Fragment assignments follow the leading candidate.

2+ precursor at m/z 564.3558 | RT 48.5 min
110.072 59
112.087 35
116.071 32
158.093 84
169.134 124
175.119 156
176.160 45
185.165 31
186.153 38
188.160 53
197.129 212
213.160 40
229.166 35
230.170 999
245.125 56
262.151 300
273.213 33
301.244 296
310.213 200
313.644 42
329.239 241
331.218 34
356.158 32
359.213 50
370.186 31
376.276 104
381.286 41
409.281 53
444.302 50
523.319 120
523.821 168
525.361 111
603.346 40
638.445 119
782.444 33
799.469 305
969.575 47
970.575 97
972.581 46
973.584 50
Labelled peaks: 112.087: imm(R-NH3), 158.093: y1-NH3, 175.119: y1, 230.170: intact tag, 245.125: y2-NH3, 262.151: y2, 301.244: a1, 310.213: int(PVL), 329.239: b1, 409.281: int(PVLV), 525.361: b3, 603.346: y5, 638.445: b4, 782.444: y7-NH3, 799.469: y7
First choice: (tmt)-VPVLVESR
Match confidence: 99%
Modified residues: a TMT 6/10/11-plex tag on the N-terminus | Formula: C48[13C]4H91N12[15N]O14 | Calculated monoisotopic mass: 1126.6913 Da | Cleavages seen: 5 of 7

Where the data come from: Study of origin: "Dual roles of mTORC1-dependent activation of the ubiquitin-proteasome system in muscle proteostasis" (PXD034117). The sample comes from Mus musculus. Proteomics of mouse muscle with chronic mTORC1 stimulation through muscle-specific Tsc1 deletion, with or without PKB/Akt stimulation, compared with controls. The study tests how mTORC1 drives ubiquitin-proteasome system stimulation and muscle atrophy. The proteins were cleaved with trypsin. The peptides were measured on Q Exactive HF.